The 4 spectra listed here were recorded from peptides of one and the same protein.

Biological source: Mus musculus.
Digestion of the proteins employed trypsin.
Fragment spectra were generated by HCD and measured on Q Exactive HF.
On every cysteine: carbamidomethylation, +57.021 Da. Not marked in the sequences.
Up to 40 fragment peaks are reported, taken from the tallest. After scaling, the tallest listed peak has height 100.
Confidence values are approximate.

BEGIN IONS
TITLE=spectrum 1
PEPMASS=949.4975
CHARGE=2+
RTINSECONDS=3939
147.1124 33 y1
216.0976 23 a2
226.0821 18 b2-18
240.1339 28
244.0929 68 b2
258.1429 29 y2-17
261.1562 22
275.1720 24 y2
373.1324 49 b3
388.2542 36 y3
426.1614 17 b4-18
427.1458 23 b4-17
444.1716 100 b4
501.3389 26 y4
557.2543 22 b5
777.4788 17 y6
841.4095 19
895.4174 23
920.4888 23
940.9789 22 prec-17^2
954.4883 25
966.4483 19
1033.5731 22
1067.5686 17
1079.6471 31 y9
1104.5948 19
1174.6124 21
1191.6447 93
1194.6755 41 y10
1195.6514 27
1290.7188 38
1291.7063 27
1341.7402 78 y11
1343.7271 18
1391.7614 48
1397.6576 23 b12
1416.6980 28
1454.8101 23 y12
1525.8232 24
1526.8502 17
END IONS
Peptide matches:
1. NEEAIFDSSKYIILQK | very strong
Likely interfering peptide: GSSFQTVSALFRENLNK [z=2] - y2 at 261.1562, y7 at 920.4888, y8 at 1033.5731, y10 at 1191.6447, y11 at 1290.7188, y12 at 1391.7614

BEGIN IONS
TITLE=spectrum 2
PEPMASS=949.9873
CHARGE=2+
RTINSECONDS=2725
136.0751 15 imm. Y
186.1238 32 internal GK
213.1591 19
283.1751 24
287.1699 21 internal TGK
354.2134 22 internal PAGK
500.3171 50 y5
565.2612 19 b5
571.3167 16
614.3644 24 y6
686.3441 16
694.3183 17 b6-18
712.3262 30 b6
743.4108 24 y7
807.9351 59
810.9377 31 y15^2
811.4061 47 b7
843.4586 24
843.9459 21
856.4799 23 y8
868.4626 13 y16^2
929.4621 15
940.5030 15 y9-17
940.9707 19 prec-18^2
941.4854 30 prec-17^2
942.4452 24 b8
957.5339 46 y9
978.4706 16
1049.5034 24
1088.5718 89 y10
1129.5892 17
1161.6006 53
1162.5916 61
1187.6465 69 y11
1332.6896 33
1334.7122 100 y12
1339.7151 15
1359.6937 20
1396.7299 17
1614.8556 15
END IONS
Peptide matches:
1. YDTGKFVMTIENPAGKK | very strong

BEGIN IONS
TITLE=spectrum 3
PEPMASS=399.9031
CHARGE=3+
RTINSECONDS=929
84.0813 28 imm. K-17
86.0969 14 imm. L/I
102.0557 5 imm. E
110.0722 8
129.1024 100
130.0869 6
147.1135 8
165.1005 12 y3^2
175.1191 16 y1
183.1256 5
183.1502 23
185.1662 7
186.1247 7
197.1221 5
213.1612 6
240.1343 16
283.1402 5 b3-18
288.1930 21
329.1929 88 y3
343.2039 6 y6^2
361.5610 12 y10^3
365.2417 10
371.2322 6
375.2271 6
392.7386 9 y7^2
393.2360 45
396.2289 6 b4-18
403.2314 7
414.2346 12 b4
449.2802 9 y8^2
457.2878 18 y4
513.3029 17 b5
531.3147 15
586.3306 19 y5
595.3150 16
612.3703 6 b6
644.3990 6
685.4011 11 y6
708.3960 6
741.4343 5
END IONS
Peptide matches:
1. DGKIVVEKPGR | very strong

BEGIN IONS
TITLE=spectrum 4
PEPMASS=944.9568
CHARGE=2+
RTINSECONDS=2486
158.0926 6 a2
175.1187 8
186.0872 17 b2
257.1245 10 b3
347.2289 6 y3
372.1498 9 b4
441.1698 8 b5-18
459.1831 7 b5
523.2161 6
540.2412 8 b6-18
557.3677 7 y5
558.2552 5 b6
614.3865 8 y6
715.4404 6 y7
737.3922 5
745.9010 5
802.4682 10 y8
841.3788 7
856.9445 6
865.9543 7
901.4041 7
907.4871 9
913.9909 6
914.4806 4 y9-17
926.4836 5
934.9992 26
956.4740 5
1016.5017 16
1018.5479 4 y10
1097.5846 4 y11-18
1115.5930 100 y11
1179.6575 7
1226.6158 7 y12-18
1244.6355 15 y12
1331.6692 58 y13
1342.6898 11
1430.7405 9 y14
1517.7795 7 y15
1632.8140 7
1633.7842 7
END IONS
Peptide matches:
1. NAADSVSEPSESTGPITVK | very strong

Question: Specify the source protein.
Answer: Titin (Ttn, A2ASS6).